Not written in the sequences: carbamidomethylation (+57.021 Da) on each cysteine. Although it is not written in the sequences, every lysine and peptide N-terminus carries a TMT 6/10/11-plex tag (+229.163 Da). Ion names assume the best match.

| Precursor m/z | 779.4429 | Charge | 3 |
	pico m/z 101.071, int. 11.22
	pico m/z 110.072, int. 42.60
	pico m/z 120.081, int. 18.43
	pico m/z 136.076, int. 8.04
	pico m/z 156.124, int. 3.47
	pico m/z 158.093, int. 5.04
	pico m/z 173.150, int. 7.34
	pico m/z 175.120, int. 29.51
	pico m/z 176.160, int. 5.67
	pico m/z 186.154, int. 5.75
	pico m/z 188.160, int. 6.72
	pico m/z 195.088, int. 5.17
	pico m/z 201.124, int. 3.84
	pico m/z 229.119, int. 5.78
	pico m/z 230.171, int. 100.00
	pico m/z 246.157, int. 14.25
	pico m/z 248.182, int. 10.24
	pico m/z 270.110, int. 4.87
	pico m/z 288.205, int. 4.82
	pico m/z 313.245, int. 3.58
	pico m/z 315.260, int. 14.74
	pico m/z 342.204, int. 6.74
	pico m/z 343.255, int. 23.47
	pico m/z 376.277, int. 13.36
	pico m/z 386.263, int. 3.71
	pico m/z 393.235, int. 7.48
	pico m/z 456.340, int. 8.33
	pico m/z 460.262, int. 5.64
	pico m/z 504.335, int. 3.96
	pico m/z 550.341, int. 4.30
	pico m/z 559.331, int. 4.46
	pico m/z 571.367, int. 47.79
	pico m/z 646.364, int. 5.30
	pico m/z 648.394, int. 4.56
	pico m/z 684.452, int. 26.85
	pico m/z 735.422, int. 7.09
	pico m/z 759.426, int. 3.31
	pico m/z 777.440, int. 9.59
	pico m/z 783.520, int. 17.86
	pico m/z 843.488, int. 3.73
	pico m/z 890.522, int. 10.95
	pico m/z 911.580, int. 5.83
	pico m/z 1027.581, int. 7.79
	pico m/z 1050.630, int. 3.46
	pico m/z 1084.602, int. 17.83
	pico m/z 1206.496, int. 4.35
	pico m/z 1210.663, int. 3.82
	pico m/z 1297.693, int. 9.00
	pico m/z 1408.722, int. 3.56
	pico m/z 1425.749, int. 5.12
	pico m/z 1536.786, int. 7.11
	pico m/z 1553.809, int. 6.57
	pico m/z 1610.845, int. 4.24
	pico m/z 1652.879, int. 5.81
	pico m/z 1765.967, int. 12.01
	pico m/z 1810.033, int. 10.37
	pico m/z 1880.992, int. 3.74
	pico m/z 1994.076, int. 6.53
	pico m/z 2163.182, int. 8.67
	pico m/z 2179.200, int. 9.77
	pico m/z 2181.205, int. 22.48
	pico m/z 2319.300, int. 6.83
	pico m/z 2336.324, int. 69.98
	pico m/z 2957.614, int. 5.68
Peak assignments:
mz,ion
175.120,y1 +R
288.205,y2 +L
1050.630,y6
1210.663,y7 +C
1297.693,y8 +S
1425.749,y9 +Q
1553.809,y10 +Q
1652.879,y11 +V
1765.967,y12 +L
1880.992,y13 +D
1994.076,y14 +L
343.255,b1 +L
456.340,b2 +L
571.367,b3 +D
684.452,b4 +L
783.520,b5 +V
911.580,b6 +Q
158.093,y1-17
1408.722,y9-17
1536.786,y10-17
315.260,a1
2336.324,precursor
342.204,int(LDL)
101.071,Q immonium
136.076,Y immonium
230.171,cleaved tag
Candidates: {"LLDLVQQSCNYKQLR": 0.99}
Chemical formula: C97[13C]8H176N26[15N]2O29S
Theoretical neutral mass: 2335.3088 Da
Share of listed intensity explained: 58%
Bonds covered: 11 of 14
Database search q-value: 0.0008
Protein match: NHP2-like protein 1 (SNU13, P55769)
Observed mass: 2335.307 Da

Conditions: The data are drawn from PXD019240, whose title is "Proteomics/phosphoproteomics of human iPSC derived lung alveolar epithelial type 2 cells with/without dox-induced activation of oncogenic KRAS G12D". The sample under study is from Homo sapiens. Recorded for this sample: strain: iPSC line with NKX2-1 GFP and SFTPC tdTomato reporters; material: iPSC-derived alveolar epithelial type 2 cells; genotype: doxycycline-inducible KRAS G12D in AAVS1; extract: whole proteome; tmt mix: doxycycline vs vehicle. Proteins were proteolysed with trypsin. The spectra were recorded on Q Exactive HF-X. Charge deconvolution was applied to those fragments whose charge was readable.